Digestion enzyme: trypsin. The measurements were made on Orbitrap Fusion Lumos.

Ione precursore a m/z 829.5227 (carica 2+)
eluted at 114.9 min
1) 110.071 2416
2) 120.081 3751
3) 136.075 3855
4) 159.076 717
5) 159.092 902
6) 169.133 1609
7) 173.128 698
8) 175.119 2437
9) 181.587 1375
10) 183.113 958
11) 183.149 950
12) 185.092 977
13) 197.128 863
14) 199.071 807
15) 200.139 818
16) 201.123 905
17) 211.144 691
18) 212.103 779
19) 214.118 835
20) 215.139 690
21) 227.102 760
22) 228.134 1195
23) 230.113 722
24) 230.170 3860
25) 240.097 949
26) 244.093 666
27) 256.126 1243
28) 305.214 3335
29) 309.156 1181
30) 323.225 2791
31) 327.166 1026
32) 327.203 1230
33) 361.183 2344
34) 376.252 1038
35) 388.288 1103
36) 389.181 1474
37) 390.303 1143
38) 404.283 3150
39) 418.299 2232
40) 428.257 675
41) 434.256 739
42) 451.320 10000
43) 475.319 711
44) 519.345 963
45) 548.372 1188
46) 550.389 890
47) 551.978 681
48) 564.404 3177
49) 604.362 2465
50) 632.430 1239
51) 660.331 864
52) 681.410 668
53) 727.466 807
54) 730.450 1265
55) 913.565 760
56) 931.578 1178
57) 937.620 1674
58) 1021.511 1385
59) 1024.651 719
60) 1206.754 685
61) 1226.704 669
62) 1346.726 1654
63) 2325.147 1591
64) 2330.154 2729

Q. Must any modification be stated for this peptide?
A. Reportable modification: yes; a TMTpro tag on the N-terminus and a TMTpro tag on K9.

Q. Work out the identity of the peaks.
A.
mz,ion
451.320,y1
564.404,y2
727.466,y3
376.252,b1
604.362,b3
931.578,b6
913.565,b6-H2O
136.075,Y immonium
305.214,cleaved tag

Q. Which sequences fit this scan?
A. [TMTpro]-ALDLTLYLK[TMTpro]
Chance of being right: 0.95

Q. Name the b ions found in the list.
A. b1, b3 and b6.

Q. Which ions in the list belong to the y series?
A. y1, y2 and y3.

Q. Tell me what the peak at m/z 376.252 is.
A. m/z: 376.252 | Ion: b1 | Description: the first residue (A), charge 1+

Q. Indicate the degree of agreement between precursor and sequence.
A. Theory gives m/z 829.5228; the error is then -0.2 ppm.